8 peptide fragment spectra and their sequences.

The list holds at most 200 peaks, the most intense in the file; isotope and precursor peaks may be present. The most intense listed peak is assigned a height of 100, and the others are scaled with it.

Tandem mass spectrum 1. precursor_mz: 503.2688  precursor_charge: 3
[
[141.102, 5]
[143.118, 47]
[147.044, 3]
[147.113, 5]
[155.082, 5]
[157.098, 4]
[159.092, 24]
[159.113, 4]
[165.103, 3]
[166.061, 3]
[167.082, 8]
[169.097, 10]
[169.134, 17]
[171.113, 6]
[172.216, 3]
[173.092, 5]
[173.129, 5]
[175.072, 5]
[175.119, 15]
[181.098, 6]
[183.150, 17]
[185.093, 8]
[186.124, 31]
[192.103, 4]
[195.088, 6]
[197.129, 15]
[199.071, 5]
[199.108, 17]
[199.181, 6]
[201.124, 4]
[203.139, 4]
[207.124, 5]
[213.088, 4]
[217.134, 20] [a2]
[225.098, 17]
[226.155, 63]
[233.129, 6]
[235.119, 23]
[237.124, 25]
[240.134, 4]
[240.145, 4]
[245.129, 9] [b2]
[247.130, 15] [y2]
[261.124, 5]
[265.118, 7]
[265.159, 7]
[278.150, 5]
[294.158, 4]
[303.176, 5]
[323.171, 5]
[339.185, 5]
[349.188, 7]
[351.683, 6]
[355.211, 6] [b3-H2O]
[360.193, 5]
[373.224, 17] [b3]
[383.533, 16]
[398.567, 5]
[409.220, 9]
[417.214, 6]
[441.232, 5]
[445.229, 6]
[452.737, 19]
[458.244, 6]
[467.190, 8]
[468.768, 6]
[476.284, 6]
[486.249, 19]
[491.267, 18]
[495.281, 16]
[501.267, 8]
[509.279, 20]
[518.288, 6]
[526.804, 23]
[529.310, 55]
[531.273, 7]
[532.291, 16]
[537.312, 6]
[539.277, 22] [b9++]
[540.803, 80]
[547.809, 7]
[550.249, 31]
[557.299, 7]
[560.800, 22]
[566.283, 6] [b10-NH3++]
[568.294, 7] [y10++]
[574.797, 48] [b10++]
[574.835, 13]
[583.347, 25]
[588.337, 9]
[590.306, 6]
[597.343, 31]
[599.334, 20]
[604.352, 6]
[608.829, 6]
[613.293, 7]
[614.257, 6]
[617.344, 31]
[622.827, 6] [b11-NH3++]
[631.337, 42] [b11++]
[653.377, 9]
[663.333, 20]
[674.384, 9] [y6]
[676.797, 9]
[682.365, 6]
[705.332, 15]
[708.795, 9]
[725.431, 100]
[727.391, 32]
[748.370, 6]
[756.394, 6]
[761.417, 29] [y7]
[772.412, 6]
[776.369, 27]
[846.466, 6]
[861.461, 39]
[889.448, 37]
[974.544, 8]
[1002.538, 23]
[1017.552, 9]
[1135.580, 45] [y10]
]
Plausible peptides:
1. FPKPYNSSRAILD [very strong]
Theoretical neutral mass: 1506.7831 Da
From protein: E3 ubiquitin-protein ligase RNF213 (Rnf213, E9Q555)
Observed mass: 1506.785 Da
Stretches of unproven order: F1-P2, P4-N6, S8-R9, L12-D13

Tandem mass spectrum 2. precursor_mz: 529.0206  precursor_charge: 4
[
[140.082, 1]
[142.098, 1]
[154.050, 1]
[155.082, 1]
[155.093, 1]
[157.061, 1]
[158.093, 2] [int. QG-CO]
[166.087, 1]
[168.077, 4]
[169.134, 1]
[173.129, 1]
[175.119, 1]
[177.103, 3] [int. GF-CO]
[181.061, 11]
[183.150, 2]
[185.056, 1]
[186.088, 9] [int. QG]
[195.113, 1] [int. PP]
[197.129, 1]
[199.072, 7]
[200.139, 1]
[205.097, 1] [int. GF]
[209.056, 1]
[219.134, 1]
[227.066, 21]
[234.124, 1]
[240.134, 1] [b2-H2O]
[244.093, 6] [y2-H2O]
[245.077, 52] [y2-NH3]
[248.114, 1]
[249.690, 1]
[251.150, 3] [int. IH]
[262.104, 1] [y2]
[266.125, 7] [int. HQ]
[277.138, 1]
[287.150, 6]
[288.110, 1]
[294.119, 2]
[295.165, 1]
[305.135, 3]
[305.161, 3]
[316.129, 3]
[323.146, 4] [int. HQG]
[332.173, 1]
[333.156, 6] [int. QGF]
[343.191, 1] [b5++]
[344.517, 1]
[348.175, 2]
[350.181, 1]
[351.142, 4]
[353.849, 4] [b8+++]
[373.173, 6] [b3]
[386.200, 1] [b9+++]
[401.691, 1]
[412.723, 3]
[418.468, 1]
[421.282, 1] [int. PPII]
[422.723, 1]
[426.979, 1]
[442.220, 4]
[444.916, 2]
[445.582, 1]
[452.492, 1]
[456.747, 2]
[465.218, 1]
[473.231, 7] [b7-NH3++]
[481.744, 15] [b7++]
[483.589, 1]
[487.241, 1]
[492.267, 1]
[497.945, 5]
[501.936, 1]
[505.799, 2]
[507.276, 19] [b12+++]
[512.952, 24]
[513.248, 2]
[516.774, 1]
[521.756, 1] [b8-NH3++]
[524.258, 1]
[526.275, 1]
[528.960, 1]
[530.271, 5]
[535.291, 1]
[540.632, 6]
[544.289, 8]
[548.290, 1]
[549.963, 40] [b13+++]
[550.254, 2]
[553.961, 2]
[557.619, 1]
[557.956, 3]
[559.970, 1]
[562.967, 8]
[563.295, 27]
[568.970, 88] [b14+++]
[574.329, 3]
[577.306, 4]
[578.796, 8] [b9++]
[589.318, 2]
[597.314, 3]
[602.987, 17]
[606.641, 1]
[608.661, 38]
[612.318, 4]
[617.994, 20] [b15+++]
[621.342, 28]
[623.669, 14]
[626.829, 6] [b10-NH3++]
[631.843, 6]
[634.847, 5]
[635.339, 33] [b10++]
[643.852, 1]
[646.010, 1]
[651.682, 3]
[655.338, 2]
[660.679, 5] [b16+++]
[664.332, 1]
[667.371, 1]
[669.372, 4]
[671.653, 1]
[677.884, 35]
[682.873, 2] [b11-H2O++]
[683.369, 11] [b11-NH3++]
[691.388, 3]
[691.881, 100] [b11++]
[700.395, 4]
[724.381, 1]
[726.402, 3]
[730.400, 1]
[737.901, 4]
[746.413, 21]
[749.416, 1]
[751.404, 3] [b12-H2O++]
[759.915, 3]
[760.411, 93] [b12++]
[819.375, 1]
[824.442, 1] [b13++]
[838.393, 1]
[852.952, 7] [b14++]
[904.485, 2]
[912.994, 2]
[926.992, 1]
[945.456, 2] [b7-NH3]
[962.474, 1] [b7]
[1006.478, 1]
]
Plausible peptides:
1. KEDRRYNPPIIHQGFQD [very strong]
Theoretical neutral mass: 2112.0501 Da
From protein: C-C motif chemokine 6 (Ccl6, P27784)
Observed mass: 2112.053 Da
Stretches of unproven order: K1-D3, Y6-N7

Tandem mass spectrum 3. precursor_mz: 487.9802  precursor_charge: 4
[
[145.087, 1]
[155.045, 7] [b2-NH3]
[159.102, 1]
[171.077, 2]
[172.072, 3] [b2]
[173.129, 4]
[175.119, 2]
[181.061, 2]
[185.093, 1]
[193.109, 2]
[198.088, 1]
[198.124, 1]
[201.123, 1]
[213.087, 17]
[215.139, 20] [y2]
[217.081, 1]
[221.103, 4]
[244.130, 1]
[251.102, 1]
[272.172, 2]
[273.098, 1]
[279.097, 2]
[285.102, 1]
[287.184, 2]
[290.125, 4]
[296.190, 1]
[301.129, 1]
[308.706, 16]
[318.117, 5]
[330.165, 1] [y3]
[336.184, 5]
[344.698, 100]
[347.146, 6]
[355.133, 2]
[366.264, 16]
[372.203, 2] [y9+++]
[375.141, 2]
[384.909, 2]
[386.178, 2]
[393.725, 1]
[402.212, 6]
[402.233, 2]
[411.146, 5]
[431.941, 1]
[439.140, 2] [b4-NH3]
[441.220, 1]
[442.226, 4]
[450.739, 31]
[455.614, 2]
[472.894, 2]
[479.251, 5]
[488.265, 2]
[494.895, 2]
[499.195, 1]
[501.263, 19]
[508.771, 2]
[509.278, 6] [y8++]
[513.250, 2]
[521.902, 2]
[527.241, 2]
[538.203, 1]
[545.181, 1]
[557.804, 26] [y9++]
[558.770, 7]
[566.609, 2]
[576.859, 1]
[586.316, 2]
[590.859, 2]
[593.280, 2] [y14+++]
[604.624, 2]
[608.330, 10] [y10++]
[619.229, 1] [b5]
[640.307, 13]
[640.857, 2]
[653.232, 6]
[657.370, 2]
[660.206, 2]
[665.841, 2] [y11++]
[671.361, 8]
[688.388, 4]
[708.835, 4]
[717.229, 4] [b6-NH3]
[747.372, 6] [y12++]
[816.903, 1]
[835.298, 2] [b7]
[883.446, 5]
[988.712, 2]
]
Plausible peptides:
1. GNM(+15.99)HYDTPDIRRFDPV [very strong]
Theoretical neutral mass: 1947.8897 Da
From protein: Neuropilin-2 (Nrp2, O35375)
Observed mass: 1947.892 Da
Stretches of unproven order: G1-N2, M3-H4, D9-F13, P15-V16

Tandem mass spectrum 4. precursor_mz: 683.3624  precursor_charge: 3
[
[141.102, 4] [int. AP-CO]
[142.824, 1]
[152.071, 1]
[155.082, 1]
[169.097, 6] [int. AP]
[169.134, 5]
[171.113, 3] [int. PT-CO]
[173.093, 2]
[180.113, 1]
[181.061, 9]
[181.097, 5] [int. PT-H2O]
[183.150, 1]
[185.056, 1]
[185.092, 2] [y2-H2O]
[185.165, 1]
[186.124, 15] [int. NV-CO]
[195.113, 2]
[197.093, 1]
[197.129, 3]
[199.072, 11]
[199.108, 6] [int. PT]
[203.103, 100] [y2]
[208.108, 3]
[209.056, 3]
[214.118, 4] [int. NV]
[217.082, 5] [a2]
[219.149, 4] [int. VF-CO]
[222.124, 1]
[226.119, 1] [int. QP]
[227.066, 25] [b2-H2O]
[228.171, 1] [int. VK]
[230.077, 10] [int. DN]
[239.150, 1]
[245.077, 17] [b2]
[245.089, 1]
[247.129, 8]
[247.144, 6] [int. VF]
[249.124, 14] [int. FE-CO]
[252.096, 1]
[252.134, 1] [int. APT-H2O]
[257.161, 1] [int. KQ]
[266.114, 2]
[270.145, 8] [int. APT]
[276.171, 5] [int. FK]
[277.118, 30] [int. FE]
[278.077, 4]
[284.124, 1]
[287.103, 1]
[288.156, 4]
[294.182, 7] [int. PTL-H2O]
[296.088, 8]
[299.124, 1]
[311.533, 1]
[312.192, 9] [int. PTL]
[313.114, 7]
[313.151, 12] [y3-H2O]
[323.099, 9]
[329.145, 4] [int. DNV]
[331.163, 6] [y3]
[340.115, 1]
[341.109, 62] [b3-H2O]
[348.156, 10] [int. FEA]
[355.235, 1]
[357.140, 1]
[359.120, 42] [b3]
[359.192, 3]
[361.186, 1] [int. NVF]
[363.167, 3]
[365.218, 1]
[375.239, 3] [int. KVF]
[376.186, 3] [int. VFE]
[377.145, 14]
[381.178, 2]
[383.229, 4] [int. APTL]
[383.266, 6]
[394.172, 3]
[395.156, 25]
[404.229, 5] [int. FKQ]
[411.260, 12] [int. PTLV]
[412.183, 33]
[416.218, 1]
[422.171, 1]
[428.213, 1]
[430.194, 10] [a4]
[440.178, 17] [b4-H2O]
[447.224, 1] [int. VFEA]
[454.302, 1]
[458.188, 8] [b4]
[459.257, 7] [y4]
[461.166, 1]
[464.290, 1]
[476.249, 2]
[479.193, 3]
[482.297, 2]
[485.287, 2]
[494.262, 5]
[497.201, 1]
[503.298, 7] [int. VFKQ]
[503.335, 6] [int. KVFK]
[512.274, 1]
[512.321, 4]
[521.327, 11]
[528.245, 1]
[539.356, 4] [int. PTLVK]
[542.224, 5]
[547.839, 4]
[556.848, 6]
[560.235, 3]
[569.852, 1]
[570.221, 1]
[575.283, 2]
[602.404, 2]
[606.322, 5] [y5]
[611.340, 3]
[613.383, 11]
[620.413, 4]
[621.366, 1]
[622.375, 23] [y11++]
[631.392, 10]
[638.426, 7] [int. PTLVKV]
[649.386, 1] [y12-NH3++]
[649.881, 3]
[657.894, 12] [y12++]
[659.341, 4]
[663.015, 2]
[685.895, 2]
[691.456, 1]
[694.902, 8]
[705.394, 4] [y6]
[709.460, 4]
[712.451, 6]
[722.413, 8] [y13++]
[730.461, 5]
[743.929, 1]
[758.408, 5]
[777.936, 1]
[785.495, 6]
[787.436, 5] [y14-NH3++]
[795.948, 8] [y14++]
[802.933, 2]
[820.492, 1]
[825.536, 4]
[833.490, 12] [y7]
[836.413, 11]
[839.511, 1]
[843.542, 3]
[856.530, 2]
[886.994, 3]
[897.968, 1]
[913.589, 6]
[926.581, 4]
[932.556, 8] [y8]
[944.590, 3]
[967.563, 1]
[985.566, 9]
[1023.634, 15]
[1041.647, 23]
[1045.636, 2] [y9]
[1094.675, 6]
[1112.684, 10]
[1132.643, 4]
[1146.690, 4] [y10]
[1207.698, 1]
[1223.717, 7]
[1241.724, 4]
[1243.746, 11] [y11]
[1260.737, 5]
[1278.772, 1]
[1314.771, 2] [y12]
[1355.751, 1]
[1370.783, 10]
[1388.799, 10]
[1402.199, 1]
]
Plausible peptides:
1. EDNVFEAPTLVKVFKQPS [very strong]
Theoretical neutral mass: 2047.0626 Da
From protein: CD166 antigen (Alcam, Q61490)
Observed mass: 2047.065 Da
Stretches of unproven order: E1-D2, P17-S18

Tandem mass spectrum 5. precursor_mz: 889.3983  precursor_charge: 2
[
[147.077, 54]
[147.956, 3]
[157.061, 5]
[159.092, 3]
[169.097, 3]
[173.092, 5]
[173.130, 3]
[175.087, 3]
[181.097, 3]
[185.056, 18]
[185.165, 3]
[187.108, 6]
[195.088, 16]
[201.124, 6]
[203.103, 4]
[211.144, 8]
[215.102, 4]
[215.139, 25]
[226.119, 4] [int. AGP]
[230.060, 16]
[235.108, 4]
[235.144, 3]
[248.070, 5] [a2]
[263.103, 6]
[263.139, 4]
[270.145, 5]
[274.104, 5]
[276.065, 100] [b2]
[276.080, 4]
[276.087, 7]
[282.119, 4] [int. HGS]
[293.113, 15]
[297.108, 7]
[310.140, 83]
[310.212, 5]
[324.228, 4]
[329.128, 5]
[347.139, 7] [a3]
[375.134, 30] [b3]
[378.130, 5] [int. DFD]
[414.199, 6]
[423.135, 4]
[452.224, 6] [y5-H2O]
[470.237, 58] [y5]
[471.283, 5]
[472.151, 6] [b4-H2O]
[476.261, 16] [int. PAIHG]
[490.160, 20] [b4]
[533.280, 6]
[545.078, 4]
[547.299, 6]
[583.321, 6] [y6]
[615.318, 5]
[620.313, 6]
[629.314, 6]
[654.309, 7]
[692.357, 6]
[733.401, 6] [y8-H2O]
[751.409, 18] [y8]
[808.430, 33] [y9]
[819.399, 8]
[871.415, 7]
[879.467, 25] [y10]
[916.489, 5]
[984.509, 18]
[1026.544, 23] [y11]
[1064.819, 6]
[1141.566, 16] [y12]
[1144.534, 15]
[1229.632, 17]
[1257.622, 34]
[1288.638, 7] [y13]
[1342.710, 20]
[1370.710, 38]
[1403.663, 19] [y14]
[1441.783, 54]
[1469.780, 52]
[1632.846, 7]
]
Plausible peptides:
1. C(+57.02)DVDFDFAGPAIHGSAV [very strong]
Theoretical neutral mass: 1776.7777 Da
From protein: Non-selective voltage-gated ion channel VDAC2 (Vdac2, Q60930)
Observed mass: 1776.782 Da
Stretches of unproven order: C1-D2, P10-A11, H13-V17

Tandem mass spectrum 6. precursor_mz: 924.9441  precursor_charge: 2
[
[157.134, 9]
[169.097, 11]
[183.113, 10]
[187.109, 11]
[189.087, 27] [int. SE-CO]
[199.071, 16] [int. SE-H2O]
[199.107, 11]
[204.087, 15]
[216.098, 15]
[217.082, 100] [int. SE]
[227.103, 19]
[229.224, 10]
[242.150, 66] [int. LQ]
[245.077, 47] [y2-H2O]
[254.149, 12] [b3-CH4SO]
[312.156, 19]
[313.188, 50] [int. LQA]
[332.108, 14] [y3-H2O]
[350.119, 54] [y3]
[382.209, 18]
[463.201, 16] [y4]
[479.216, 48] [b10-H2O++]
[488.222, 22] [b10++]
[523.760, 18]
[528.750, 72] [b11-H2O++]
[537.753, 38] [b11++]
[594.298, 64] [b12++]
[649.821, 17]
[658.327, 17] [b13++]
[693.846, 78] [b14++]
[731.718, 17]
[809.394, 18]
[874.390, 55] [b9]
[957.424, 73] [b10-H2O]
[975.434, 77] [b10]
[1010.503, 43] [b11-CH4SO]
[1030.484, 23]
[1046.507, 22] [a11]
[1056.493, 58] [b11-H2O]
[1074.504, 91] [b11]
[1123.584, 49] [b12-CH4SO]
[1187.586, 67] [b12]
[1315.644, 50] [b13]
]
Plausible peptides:
1. LM(+15.99)GHSFGGATVLQALSED [strong]
Theoretical neutral mass: 1847.8724 Da
From protein: Platelet-activating factor acetylhydrolase (Pla2g7, Q60963)
Observed mass: 1847.874 Da
Stretches of unproven order: L1-A9, S16-D18

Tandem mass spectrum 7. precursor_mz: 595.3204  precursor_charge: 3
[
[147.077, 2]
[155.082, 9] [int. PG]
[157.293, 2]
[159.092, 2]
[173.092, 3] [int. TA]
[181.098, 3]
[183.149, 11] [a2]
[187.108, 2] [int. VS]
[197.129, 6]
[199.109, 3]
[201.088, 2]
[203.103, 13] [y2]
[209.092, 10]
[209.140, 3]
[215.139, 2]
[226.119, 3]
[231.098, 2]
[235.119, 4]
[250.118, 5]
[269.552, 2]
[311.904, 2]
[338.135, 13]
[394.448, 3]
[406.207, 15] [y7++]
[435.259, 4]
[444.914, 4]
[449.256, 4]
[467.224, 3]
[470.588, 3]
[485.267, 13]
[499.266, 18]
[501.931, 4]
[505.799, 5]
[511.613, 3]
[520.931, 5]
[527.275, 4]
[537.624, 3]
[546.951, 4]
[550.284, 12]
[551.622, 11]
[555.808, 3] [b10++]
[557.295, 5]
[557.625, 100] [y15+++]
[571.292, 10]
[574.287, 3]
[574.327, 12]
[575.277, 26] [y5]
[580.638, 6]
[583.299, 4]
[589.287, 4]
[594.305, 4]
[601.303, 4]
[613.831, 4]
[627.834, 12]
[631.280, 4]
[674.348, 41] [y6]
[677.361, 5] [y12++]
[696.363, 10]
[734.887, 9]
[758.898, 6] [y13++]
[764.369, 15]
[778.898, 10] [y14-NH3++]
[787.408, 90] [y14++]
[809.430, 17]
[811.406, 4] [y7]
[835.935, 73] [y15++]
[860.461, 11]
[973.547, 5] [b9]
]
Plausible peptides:
1. LPGYIRTTAHVSREPS [very strong]
Theoretical neutral mass: 1782.9377 Da
From protein: Protein HEG homolog 1 (Heg1, E9Q7X6)
Observed mass: 1782.939 Da
Stretches of unproven order: I5-A9, S12-E14, P15-S16

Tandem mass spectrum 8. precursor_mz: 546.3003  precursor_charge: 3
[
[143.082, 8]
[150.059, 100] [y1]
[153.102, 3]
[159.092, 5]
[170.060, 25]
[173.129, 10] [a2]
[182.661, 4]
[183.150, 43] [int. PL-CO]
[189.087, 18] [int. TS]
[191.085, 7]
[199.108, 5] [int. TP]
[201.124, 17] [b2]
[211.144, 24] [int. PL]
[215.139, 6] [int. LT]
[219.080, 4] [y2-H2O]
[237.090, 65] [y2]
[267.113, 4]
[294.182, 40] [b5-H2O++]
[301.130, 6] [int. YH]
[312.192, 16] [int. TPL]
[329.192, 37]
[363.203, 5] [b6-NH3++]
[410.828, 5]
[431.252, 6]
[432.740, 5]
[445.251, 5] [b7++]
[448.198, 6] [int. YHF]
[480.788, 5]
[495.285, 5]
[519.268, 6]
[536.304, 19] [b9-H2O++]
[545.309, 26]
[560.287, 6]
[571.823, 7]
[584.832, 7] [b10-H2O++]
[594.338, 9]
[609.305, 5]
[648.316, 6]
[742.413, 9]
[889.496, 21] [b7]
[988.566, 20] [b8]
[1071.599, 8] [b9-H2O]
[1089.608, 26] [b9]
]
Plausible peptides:
1. LSLKYHFVTPLTSM [very strong]
Theoretical neutral mass: 1635.8695 Da
From protein: Inter-alpha-trypsin inhibitor heavy chain H3 (Itih3, Q61704)
Observed mass: 1635.879 Da
Stretches of unproven order: L1-S2, L3-F7, P10-T12

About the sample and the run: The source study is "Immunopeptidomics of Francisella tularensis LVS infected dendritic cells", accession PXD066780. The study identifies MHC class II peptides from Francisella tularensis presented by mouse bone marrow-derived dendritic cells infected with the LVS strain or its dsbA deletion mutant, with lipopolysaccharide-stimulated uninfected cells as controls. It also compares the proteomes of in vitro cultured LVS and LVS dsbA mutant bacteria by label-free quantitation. The analysis was done without digesting the sample with a protease. Instrument: Q Exactive.